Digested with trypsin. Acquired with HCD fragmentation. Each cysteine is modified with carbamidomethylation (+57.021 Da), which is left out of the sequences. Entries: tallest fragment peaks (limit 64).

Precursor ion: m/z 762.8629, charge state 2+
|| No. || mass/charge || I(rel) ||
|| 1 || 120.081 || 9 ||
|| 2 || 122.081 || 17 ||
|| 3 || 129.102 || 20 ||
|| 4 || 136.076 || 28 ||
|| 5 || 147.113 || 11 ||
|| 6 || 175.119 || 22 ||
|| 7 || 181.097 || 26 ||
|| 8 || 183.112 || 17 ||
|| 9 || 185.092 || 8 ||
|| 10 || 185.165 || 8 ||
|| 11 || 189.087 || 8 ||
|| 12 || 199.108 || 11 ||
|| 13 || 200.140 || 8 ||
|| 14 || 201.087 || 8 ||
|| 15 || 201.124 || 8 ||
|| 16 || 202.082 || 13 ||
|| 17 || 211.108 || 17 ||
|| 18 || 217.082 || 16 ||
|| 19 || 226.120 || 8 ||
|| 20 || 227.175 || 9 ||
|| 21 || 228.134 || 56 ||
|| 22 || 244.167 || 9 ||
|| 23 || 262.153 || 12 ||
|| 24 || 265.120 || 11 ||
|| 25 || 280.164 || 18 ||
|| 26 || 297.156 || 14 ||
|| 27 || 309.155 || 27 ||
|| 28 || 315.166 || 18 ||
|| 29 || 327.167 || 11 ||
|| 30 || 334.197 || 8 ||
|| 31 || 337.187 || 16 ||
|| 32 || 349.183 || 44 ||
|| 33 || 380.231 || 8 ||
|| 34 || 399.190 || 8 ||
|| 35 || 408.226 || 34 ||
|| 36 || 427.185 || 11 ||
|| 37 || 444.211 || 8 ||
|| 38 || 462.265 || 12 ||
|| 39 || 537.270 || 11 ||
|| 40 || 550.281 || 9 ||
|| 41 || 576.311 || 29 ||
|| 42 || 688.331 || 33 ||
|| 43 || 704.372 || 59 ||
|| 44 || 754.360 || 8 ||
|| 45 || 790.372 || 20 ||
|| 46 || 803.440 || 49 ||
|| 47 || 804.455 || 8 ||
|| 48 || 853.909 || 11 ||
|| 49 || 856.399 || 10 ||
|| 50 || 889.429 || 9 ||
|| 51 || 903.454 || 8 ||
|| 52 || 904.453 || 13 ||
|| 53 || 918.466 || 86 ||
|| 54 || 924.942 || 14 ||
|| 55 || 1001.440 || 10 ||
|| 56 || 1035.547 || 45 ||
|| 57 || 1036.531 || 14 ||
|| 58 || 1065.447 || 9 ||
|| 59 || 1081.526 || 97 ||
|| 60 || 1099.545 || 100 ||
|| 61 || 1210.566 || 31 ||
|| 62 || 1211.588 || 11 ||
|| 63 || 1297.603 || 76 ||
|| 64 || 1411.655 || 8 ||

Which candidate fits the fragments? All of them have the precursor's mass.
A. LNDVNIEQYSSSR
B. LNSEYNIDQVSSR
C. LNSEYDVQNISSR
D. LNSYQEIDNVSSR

Choice C, LNSEYDVQNISSR.

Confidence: probable
Identified fragments:
  136.076 imm. Y
  175.119 y1
  183.112 IS-18 internal
  189.087 SE-28 internal
  200.140 a2
  201.124 IS internal
  202.082 NS internal
  211.108 b2-17
  217.082 SE internal
  228.134 b2
  262.153 y2
  297.156 b3-18
  315.166 b3
  349.183 y3
  427.185 b4-17
  444.211 b4
  462.265 y4
  576.311 y5
  704.372 y6
  754.360 parent-17^2
  803.440 y7
  918.466 y8
  1081.526 y9
  1210.566 y10
  1297.603 y11
  1411.655 y12